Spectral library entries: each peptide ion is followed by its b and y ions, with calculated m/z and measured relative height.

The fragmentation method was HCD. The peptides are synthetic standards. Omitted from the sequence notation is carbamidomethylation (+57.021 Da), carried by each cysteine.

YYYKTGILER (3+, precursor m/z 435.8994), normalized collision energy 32
[175.1190, 26][y1] [209.1264, 2][y3++] [294.1792, 2][y5++]
[304.1616, 11][y2] [327.1339, 6][b2] [408.7505, 19][y7++]
[417.2456, 27][y3] [490.2822, 8][y8++] [530.3297, 5][y4]
[571.8138, 8][y9++] [587.3511, 37][y5] [688.3988, 100][y6]
[816.4938, 28][y7] [979.5571, 4][y8]

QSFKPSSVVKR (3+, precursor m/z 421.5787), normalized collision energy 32
[175.1190, 45][y1] [201.6448, 11][y3++] [216.0979, 3][b2]
[251.1790, 7][y4++] [294.6950, 7][y5++] [303.2139, 43][y2]
[338.2110, 4][y6++] [386.7374, 54][y7++] [402.2823, 100][y3]
[450.7849, 18][y8++] [501.3507, 30][y4] [524.3191, 2][y9++]
[567.8351, 6][y10++] [588.3828, 36][y5] [675.4148, 37][y6]
[772.4676, 63][y7] [900.5625, 2][y8]

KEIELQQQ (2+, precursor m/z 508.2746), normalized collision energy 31
[147.0764, 100][y1] [258.1448, 11][b2] [275.1350, 29][y2]
[371.2289, 41][b3] [403.1936, 6][y3] [435.2400, 4][b7++]
[500.2715, 57][b4] [613.3555, 78][b5] [741.4141, 50][b6]
[869.4727, 24][b7]

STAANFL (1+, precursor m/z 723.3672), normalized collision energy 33
[189.0870, 27][b2] [260.1241, 100][b3] [279.1703, 75][y2]
[331.1612, 80][b4] [445.2041, 62][b5] [592.2725, 48][b6]

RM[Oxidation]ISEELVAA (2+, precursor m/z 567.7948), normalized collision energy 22
[161.0921, 34][y2] [260.1605, 6][y3] [381.6762, 5][b6++]
[438.2182, 53][b7++] [487.7524, 100][b8++] [523.2710, 43][b9++]
[633.3025, 1][b5] [762.3451, 18][b6] [875.4291, 74][b7]
[974.4976, 56][b8]

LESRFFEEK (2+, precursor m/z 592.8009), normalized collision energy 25
[147.1128, 30][y1] [243.1339, 11][b2] [276.1554, 62][y2]
[405.1980, 5][y3] [455.2269, 3][b7++] [471.7376, 100][y7++]
[486.2671, 5][b4] [519.7482, 4][b8++] [536.2589, 8][y8++]
[552.2664, 3][y4] [633.3355, 4][b5] [699.3348, 3][y5]
[780.4039, 12][b6] [909.4465, 94][b7] [942.4680, 14][y7]
[1038.4891, 51][b8] [1071.5105, 3][y8]

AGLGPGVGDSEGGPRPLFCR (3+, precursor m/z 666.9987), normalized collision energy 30
[175.1190, 2][y1] [242.1499, 3][b3] [299.1714, 6][b4]
[530.2795, 8][y9++] [552.3140, 3][b7] [638.3168, 21][y11++]
[692.3549, 2][y5] [695.8303, 7][y12++] [724.3410, 100][y13++]
[773.8752, 18][y14++] [802.3859, 35][y15++] [850.9123, 60][y16++]
[879.4230, 39][y17++]

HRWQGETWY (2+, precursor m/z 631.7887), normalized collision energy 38
[182.0812, 30][y1] [294.1673, 65][b2] [304.6562, 17][b4++]
[333.1670, 28][b5++] [368.1605, 8][y2] [397.6883, 56][b6++]
[448.2121, 19][b7++] [480.2466, 12][b3] [608.3052, 23][b4]
[665.3267, 31][b5] [794.3693, 100][b6] [895.4169, 32][b7]
[1081.4962, 4][b8] [1125.5112, 7][y8]

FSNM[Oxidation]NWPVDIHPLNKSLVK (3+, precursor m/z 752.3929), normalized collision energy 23
[574.8611, 25][y10++] [730.4352, 100][y13++] [796.3083, 8][b6]
[823.4749, 25][y14++] [880.4963, 25][y15++] [898.5720, 17][y8]

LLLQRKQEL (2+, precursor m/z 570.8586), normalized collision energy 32
[132.1019, 6][y1] [227.1754, 37][b2] [401.2325, 13][y6++]
[440.7900, 12][b7++] [457.7745, 42][y7++] [505.3113, 22][b8++]
[514.3166, 68][y8++] [517.2980, 4][y4] [624.4191, 3][b5]
[673.3992, 8][y5] [752.5141, 21][b6] [801.4577, 36][y6]
[880.5727, 9][b7] [914.5418, 100][y7] [1027.6259, 14][y8]

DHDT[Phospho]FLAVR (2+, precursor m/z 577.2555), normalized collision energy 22
[175.1190, 42][y1] [253.0931, 100][b2] [274.1874, 25][y2]
[345.2245, 49][y3] [368.1201, 31][b3] [458.3085, 23][y4]
[519.7421, 92][y8++] [549.1341, 34][b4] [605.3770, 59][y5]
[786.3910, 24][y6] [809.2866, 36][b6] [880.3237, 11][b7]
[901.4179, 67][y7] [979.3921, 22][b8]

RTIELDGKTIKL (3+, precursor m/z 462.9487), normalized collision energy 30
[132.1019, 43][y1] [186.1237, 12][b3++] [187.1441, 6][y3++]
[250.6450, 4][b4++] [258.1561, 5][b2] [260.1969, 25][y2]
[301.7154, 3][y5++] [330.2262, 45][y6++] [371.2401, 35][b3]
[373.2809, 5][y3] [387.7396, 8][y7++] [444.2816, 7][y8++]
[474.3286, 19][y4] [500.2827, 100][b4] [507.7826, 23][b9++]
[564.3246, 14][b10++] [602.4236, 3][y5] [613.3668, 22][b5]
[628.3721, 28][b11++] [659.4450, 14][y6] [728.3937, 54][b6]
[774.4720, 16][y7] [785.4152, 12][b7] [887.5560, 3][y8]
[913.5101, 9][b8] [1014.5579, 3][b9] [1127.6418, 4][b10]